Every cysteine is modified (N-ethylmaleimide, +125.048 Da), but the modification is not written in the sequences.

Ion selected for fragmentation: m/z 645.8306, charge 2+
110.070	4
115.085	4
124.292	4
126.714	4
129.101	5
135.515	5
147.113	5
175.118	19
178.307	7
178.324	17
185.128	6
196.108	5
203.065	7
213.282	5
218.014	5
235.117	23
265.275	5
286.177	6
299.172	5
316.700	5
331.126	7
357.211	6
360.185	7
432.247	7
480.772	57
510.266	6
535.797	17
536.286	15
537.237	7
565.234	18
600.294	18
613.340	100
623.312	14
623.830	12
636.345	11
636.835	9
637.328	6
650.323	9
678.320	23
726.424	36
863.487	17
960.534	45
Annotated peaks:
mz,ion
613.340,y6
480.772,y9 2+
960.534,y9
726.424,y7
235.117,int. PH
678.320,b6
175.118,y1
565.234,b5
863.487,y8
536.286,y10-NH3 2+
650.323,a6
331.126,b3
537.237,a5
432.247,y8 2+
203.065,b2
110.070,Imm-H
Likeliest peptide: SDQPHLPAQAAR
How sure: 99%
Modified residues: none | Elemental formula: C54H87N19O18 | Monoisotopic mass: 1289.6476 Da | Mass error: -0.8 ppm | Backbone bonds with an ion: 6 of 11 | Neutral mass: 1289.647 Da | Termini: one end was not made by the enzyme

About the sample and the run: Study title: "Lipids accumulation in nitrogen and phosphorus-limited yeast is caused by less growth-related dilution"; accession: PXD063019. Species listed for the study: Yarrowia lipolytica and Rhodotorula toruloides. Experimental condition: strain: IFO0880; material: cells; method: label-free data-dependent acquisition, Orbitrap Fusion Lumos. Digest: trypsin. Ion dissociation was performed by HCD.